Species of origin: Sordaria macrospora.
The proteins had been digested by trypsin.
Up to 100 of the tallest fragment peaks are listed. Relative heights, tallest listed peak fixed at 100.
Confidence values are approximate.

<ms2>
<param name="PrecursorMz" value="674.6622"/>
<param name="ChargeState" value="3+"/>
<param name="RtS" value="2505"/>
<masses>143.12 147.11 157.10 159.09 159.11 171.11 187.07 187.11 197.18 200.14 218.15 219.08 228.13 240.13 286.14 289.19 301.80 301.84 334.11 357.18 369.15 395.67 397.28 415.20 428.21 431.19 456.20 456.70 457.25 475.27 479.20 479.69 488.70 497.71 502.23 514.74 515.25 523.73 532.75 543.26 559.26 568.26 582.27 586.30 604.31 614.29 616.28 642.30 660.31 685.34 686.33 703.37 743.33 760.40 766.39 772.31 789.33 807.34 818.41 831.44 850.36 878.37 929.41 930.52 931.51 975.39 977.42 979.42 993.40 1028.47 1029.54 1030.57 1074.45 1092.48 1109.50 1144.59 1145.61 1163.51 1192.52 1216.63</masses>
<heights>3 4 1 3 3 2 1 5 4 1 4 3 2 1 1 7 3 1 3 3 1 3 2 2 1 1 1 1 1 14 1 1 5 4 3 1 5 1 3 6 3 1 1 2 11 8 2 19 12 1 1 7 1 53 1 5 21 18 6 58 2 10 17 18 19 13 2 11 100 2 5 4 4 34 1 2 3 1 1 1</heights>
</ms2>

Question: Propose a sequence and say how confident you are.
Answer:
  RSNGSGTM(ox)ADVVAGVEWAAK | high

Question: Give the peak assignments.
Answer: internal-VA-CO 143.12 | y1 147.11 | internal-GV 157.10 | Imm-W 159.09 | internal-VA 171.11 | internal-AD 187.07 | y2-H2O 200.14 | y2 218.15 | internal-M(ox)A 219.08 | internal-VAG 228.13 | internal-ADV 286.14 | y3 289.19 | internal-M(ox)AD 334.11 | internal-AGVE 357.18 | b4 415.20 | y4-H2O 457.25 | y4 475.27 | b10-NH3++ 488.70 | b5 502.23 | b6 559.26 | y5-H2O 586.30 | y5 604.31 | b7-H2O 642.30 | b7 660.31 | y6 703.37 | y7 760.40 | b8-H2O 789.33 | b8 807.34 | y8 831.44 | b9 878.37 | b10-CH4SO 929.41 | y9 930.52 | b10-H2O 975.39 | b10 993.40 | b11-CH4SO 1028.47 | b11-H2O 1074.45 | b11 1092.48 | y11 1144.59